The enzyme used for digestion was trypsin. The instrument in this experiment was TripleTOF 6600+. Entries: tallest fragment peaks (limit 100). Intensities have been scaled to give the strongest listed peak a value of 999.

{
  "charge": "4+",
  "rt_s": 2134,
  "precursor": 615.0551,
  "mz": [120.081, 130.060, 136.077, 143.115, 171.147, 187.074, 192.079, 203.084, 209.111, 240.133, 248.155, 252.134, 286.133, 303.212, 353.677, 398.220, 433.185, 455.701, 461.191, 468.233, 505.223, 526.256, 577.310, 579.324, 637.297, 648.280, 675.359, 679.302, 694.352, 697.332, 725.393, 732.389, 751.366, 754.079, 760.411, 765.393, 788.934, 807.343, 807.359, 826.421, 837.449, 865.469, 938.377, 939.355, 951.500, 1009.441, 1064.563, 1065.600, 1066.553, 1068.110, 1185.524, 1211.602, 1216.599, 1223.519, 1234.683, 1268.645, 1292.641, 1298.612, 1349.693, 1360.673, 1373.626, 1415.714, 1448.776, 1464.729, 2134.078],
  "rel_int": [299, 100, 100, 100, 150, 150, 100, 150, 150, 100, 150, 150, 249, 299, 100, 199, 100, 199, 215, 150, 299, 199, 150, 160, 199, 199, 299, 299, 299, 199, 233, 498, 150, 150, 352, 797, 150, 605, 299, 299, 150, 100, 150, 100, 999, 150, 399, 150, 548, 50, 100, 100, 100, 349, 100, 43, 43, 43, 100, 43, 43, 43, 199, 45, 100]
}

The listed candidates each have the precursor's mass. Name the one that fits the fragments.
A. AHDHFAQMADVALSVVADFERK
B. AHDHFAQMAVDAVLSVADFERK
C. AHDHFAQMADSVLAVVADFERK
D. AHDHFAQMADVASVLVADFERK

AHDHFAQMAVDAVLSVADFERK, option B.

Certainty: 99%
Explained peaks: 951.500: y8; 765.393: y6; 1064.563: y9; 760.411: y14^2+; 1223.519: b11; 120.081: imm. F; 303.212: y2; 505.223: b9^2+; 675.359: y12^2+; 679.302: b6; 694.352: y5; 807.359: b7; 461.191: b4; 697.332: b13^2+; 1448.776: y13; 579.324: y4; 187.074: internal DA; 203.084: internal MA; 938.377: b8; 1009.441: b9; 1234.683: y11; 1349.693: y12; 2134.078: y19